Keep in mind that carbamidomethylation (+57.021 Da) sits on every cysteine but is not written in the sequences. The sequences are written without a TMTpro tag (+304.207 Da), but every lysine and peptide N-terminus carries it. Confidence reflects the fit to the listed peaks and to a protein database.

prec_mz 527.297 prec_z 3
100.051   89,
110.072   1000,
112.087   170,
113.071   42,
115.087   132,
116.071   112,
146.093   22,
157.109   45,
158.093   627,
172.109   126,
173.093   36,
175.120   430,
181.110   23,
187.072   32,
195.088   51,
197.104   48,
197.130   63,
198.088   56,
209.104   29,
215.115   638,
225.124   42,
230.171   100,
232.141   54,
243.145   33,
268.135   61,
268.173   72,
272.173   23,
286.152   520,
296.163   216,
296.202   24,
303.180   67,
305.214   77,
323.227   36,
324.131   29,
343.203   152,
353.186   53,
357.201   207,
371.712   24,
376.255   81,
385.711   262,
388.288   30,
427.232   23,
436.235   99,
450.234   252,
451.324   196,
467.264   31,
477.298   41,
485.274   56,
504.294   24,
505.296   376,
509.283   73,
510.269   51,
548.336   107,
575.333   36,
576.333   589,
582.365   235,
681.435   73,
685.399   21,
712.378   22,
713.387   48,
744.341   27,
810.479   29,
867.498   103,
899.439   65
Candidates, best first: {"AEAHGEVMK": "99%"}
Theoretical neutral mass: 1578.8685 Da | Share of listed intensity explained: 45% | Source protein: Family with sequence similarity 98, member C (Fam98c, E9PYD1) | Position in protein: 240-248 | Species: Mus musculus | Precursor neutral mass: 1578.869 Da | Order taken from the database: none
Labelled peaks:
110.072	immonium H
181.110	AH-CO internal
187.072	GE internal
195.088	HG internal
209.104	AH internal
305.214	tag ion
324.131	HGE internal
357.201	b4 2+
376.255	b1
385.711	b5 2+
450.234	b6 2+
451.324	y1
477.298	a2
505.296	b2
548.336	a3
576.333	b3
582.365	y2
681.435	y3
685.399	a4
713.387	b4
810.479	y4
867.498	y5

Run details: The sample was taken from Mus musculus. Sample details: material: medial prefrontal cortex. Protease used: trypsin. Instrument | Orbitrap Fusion Lumos.